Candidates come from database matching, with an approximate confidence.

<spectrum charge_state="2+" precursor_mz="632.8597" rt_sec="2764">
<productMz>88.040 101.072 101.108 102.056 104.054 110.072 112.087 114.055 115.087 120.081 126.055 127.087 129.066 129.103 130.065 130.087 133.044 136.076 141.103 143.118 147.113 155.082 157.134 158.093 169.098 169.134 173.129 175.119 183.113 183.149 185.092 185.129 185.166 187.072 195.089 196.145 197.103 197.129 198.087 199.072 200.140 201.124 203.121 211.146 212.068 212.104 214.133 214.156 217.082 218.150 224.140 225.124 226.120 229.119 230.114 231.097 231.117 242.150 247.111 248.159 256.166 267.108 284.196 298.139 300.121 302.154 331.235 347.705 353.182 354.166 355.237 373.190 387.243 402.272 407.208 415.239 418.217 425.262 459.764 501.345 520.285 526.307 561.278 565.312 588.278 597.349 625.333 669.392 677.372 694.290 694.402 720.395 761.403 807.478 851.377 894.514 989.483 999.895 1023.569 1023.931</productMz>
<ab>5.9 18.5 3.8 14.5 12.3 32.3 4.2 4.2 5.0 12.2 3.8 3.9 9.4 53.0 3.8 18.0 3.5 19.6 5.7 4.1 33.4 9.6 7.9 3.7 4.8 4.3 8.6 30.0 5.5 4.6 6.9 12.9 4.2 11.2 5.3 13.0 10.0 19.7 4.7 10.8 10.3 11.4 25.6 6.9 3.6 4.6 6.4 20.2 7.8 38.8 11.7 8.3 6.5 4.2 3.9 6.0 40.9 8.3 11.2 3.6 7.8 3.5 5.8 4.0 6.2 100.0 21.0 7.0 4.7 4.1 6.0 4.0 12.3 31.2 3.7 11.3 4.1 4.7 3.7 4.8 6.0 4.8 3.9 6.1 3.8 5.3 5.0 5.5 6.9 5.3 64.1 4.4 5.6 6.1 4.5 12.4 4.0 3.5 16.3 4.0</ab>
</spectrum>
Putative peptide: QLESLPATHIR
Confidence: 99%
Alternatives: none found
Calculated monoisotopic mass: 1263.6935 Da | Mass error: +8.9 ppm | Share of listed intensity explained: 26% | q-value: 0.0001 | From protein: Metastasis-associated protein MTA1 (MTA1, Q13330) | Protein positions: 113-123 | Organism: Homo sapiens | Residues the ladder does not order: Q1-L2, H9-I10
Peaks accounted for:
175.119  y1
425.262  y3
526.307  y4
597.349  y5
694.402  y6
347.705  y6²⁺
807.478  y7
894.514  y8
1023.569  y9
242.150  b2
158.093  y1-NH3
677.372  y6-NH3
224.140  b2-H2O
225.124  b2-NH3
353.182  b3-H2O
354.166  b3-NH3
101.072  a1
214.156  a2
407.208  internal-PATH
102.056  immonium E
110.072  immonium H
112.087  immonium R-NH3

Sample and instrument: Sample species: Homo sapiens. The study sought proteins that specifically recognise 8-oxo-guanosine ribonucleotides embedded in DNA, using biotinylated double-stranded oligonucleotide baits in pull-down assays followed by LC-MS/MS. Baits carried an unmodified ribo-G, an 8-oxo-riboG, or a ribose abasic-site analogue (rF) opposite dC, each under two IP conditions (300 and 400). The digesting enzyme was trypsin. Data were collected with HCD fragmentation on Q Exactive.